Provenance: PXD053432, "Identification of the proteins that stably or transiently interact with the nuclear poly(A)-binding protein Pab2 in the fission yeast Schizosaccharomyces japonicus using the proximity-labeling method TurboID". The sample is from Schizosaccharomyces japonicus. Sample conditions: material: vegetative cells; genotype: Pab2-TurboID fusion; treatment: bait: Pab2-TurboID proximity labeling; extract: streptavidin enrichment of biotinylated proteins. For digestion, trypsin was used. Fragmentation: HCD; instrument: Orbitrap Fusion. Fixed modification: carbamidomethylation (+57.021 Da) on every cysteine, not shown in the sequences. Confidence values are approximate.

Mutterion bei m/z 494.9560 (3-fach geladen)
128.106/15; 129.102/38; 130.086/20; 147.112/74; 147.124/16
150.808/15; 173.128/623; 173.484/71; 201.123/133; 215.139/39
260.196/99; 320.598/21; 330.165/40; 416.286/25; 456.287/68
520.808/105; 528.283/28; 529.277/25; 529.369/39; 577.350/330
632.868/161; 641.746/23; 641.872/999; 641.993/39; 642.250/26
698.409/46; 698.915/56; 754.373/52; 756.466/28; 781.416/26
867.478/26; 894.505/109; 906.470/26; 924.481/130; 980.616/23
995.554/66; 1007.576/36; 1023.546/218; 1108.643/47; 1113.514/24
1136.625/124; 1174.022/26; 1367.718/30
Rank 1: SLEIERPEIGVLK
Conf.: high, 99%
Modifications: none; Formula: C66H115N17O21; Theoretical neutral mass: 1481.8453 Da; Bonds covered: 9 of 12; Protein match: Aldose reductase YakC (yak3, B6JUU4); Protein's organism: Schizosaccharomyces japonicus; Observed mass: 1481.846 Da; Cleavage: one end was not made by the enzyme; Stretches of unproven order: R6-E8, G10-V11
Matched peaks:
147.11	y1
260.20	y2
416.29	y4
529.37	y5
456.29	y8++
520.81	y9++
577.35	y10++
641.87	y11++
698.41	y12++
201.12	b2
330.17	b3
129.10	y1-H2O
130.09	y1-NH3
632.87	y11-H2O++
173.13	a2
698.92	y12++ 13C